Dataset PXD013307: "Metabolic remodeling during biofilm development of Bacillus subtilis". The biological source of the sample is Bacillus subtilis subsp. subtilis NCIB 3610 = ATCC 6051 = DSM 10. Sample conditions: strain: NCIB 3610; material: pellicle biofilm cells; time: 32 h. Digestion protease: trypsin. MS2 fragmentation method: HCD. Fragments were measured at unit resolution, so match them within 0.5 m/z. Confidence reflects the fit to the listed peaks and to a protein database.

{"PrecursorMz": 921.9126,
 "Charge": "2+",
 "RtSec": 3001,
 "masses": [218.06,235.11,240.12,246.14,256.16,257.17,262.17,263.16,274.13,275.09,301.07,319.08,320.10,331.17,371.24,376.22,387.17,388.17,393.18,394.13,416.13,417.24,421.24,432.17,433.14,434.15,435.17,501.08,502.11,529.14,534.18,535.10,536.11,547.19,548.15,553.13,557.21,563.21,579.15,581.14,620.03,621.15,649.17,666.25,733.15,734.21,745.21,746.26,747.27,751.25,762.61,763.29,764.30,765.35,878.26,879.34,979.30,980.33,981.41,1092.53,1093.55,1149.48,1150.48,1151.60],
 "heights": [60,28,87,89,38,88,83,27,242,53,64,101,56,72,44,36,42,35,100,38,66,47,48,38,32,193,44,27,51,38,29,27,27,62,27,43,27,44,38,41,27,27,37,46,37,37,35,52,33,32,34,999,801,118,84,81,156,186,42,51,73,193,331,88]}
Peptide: IC[+57.0215]GTDFGLTDPSWMSR (0.99)
Formula: C79H119N21O26S2
Precursor error: +1.6 ppm
Intensity explained: 42%
Bond coverage: 12 of 15
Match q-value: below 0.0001
Source protein: Uncharacterized aromatic compound monooxygenase YhjG (yhjG, O07561)
Position in protein: 246-261
Species: Bacillus subtilis
Precursor neutral mass: 1841.811 Da
Peak identities: 246.14 a2 | 256.16 b2-H2O | 262.17 y2 | 274.13 b2 | 331.17 b3 | 376.22 y3-NH3 | 393.18 y3 | 394.13 y3 iso1 | 432.17 b4 | 529.14 b5-H2O | 547.19 b5 | 548.15 b5 iso1 | 579.15 y4 | 746.26 y6-NH3 | 751.25 b7 | 763.29 y6 | 878.26 y7 | 979.30 y8 | 1092.53 y9 | 1149.48 y10